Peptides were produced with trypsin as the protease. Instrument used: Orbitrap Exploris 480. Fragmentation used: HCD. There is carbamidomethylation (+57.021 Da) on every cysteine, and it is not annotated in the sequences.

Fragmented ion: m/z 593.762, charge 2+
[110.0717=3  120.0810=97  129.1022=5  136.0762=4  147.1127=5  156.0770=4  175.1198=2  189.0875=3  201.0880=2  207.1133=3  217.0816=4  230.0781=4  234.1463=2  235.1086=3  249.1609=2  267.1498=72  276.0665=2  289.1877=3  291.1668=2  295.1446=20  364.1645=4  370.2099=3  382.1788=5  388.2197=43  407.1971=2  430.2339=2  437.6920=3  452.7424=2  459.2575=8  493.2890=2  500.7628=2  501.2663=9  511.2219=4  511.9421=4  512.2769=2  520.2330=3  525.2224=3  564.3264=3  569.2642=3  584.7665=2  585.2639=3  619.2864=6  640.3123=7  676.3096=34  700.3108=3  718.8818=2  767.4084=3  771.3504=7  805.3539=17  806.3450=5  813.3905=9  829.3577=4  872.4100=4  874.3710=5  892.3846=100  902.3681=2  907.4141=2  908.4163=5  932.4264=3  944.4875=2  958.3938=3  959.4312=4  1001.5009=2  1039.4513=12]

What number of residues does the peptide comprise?
The peptide is 11 residues long.

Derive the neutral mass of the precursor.
1185.509 Da, obtained as 2 × (m/z − 1.00728).

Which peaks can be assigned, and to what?
120.0810: F immonium; 129.1022: y1-H2O; 147.1127: y1; 189.0875: internal SE-CO; 207.1133: internal FS-CO; 217.0816: internal SE; 234.1463: y2; 235.1086: internal FS; 267.1498: a2; 291.1668: y3; 295.1446: b2; 364.1645: b3-H2O; 370.2099: y4-H2O; 382.1788: b3; 388.2197: y4; 437.6920: y9-H2O++; 459.2575: y5; 511.2219: b4; 520.2330: y10++; 584.7665: p-H2O++; 619.2864: y6; 676.3096: y7; 805.3539: y8; 874.3710: y9-H2O; 892.3846: y9; 1039.4513: y10

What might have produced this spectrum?
FFSEGCAPGSK
Certainty: very strong, 99%